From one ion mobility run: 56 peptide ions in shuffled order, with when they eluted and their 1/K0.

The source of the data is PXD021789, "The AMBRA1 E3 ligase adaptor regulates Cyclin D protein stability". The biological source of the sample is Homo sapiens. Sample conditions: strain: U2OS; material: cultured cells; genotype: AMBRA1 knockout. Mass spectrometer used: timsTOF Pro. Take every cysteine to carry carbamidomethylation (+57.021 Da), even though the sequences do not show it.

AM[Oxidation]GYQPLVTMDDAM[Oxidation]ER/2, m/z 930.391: 18.5 min, 1/K0 1.128
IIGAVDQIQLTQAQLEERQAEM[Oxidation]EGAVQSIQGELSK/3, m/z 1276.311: 28.4 min, 1/K0 1.179
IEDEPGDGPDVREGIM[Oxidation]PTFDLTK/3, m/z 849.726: 21.7 min, 1/K0 0.956
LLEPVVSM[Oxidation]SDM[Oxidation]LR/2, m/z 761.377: 19.0 min, 1/K0 1.065
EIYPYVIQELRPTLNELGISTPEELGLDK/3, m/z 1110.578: 37.9 min, 1/K0 1.105
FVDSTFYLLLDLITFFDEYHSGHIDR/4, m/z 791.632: 47.0 min, 1/K0 1.010
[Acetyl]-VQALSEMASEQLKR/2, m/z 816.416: 24.0 min, 1/K0 1.076
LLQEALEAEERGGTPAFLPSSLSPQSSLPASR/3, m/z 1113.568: 28.6 min, 1/K0 1.086
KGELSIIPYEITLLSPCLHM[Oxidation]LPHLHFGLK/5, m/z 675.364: 36.0 min, 1/K0 0.958
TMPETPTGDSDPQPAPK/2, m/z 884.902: 10.8 min, 1/K0 1.073
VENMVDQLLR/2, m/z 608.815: 22.9 min, 1/K0 0.923
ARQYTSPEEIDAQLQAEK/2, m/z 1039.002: 16.7 min, 1/K0 1.191
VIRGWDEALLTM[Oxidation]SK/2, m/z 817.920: 20.3 min, 1/K0 1.073
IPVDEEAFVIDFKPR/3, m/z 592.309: 26.1 min, 1/K0 0.906
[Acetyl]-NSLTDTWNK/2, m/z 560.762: 13.8 min, 1/K0 0.895
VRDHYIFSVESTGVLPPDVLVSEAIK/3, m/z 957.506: 30.8 min, 1/K0 1.076
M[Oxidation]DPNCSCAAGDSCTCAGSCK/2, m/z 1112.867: 4.5 min, 1/K0 1.180
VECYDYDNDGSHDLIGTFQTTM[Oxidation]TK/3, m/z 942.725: 20.6 min, 1/K0 1.026
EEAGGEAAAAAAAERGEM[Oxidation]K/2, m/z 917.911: 9.7 min, 1/K0 1.244
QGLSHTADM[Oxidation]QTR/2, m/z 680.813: 9.3 min, 1/K0 0.955
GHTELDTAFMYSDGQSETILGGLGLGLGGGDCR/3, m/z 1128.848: 33.1 min, 1/K0 1.091
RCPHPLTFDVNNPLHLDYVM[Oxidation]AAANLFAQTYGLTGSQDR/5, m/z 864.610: 36.5 min, 1/K0 1.008
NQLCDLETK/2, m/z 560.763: 9.9 min, 1/K0 0.896
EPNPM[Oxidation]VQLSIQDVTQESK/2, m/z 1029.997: 21.2 min, 1/K0 1.186
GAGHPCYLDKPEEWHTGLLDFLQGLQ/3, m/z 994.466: 33.9 min, 1/K0 1.030
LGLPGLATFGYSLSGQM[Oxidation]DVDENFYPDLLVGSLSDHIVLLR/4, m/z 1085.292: 43.8 min, 1/K0 1.196
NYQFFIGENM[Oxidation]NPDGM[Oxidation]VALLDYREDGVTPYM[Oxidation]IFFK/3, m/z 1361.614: 36.4 min, 1/K0 1.219
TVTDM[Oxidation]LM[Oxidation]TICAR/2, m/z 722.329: 16.2 min, 1/K0 0.994
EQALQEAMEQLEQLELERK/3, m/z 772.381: 32.3 min, 1/K0 0.989
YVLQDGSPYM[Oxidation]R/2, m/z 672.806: 13.3 min, 1/K0 0.971
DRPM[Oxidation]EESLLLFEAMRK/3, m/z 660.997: 24.4 min, 1/K0 0.941
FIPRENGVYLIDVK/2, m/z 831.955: 21.4 min, 1/K0 1.108
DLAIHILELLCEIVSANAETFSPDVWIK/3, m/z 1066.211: 47.2 min, 1/K0 1.090
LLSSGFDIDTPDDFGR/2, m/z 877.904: 24.9 min, 1/K0 1.089
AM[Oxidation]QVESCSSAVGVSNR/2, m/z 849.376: 8.1 min, 1/K0 1.058
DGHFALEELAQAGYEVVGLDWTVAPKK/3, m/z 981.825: 37.5 min, 1/K0 1.183
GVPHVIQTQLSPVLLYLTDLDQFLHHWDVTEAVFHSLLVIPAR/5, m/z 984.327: 46.9 min, 1/K0 1.157
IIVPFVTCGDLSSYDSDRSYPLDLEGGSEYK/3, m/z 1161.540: 31.5 min, 1/K0 1.132
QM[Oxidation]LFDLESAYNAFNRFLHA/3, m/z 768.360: 39.5 min, 1/K0 1.042
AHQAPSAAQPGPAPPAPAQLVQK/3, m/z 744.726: 15.8 min, 1/K0 0.955
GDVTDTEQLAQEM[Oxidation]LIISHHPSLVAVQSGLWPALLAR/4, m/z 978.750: 35.1 min, 1/K0 1.080
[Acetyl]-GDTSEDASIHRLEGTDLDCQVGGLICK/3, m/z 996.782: 23.8 min, 1/K0 1.054
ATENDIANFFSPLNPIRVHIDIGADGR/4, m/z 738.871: 33.3 min, 1/K0 0.947
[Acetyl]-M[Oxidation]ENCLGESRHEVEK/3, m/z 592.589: 7.5 min, 1/K0 0.859
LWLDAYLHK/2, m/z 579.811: 23.4 min, 1/K0 0.913
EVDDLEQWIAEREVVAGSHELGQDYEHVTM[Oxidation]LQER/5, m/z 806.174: 29.3 min, 1/K0 1.029
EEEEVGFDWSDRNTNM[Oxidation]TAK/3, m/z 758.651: 16.3 min, 1/K0 0.908
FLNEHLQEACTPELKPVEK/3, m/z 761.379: 17.7 min, 1/K0 0.999
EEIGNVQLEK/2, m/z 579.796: 13.0 min, 1/K0 0.902
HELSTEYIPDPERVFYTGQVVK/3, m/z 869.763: 24.6 min, 1/K0 1.007
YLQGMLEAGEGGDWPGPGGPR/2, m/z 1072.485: 24.1 min, 1/K0 1.199
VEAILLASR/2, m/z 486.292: 18.1 min, 1/K0 0.857
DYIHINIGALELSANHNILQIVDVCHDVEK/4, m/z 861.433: 35.1 min, 1/K0 1.095
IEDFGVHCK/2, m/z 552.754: 8.9 min, 1/K0 0.888
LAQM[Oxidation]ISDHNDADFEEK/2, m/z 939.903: 11.2 min, 1/K0 1.154
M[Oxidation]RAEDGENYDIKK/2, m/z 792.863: 1.1 min, 1/K0 1.039